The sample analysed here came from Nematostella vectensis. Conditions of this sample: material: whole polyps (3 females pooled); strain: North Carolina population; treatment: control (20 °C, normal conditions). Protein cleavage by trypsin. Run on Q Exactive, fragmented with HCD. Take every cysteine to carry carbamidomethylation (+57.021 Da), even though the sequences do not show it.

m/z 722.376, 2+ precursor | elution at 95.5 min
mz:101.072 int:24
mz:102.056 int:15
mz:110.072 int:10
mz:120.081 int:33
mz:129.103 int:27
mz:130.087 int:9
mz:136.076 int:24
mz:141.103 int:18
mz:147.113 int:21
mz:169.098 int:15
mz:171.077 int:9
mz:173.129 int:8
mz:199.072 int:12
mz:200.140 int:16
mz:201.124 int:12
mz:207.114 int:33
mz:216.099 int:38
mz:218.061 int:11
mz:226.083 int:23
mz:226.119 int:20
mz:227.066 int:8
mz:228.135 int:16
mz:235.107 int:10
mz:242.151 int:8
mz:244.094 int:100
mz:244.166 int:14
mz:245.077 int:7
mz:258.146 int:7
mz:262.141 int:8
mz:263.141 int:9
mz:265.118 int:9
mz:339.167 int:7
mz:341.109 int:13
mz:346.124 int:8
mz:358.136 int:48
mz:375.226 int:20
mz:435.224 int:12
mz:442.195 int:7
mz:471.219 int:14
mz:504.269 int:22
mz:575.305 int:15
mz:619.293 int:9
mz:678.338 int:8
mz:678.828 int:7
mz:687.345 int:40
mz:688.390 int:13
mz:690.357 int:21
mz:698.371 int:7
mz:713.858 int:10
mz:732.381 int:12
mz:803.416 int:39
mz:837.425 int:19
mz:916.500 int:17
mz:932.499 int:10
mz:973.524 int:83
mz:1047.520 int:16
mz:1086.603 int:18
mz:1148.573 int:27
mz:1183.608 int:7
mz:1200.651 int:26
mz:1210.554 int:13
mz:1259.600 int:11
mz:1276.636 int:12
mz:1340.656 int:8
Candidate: NENLGIDLAEVEK
Conf.: confident
Could also be: none
PTMs: none | Formula: C61H102N16O24 | Calculated mass: 1442.7253 Da | Share of listed intensity explained: 53% | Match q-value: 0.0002 | Source protein: Spectrin beta chain (NEMVEDRAFT_v1g165235, A7S1C0) | Precursor neutral mass: 1442.737 Da
Interpreted peaks:
- b2, 244.094
- y9, 973.524
- b3, 358.136
- y7, 803.416
- a2, 216.099
- y1-H2O, 129.103
- y11, 1200.651
- b2-H2O, 226.083
- y4, 504.269
- y1, 147.113
- y3, 375.226
- y10, 1086.603
- y8, 916.500
- int. NL-CO, 200.140
- int. NL, 228.135
- y5, 575.305
- E immonium, 102.056
- b4, 471.219
- b3-NH3, 341.109
- y6, 688.390
- precursor-NH3++, 713.858
- y1-NH3, 130.087
- b2-NH3, 227.066
- y2-H2O, 258.146